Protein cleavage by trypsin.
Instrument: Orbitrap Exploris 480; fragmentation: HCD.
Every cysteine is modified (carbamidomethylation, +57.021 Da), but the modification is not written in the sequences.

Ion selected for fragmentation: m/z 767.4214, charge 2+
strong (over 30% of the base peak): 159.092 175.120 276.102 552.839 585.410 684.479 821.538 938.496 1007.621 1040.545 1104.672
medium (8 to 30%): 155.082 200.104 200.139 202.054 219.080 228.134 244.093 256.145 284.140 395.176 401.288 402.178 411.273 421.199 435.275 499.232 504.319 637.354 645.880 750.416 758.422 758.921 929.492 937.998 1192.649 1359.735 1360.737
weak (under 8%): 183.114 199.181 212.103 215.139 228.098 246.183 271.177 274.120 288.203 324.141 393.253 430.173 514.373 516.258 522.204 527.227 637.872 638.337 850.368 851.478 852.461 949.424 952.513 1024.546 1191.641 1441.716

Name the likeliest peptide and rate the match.
AGDWPWHVAILIR
Certainty: 99%

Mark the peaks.
159.092 imm W; 175.120 y1; 244.093 b3; 256.145 internal WP-28; 271.177 y2-17; 284.140 internal WP; 288.203 y2; 401.288 y3; 402.178 a4; 411.273 y7^2; 421.199 internal PWH; 430.173 b4; 499.232 a5; 514.373 y4; 527.227 b5; 552.839 y9^2; 585.410 y5; 645.880 y10^2; 684.479 y6; 758.422 p-18^2; 758.921 p-18^2 13C; 821.538 y7; 850.368 b7; 1007.621 y8; 1104.672 y9; 1359.735 b12; 1360.737 b12 13C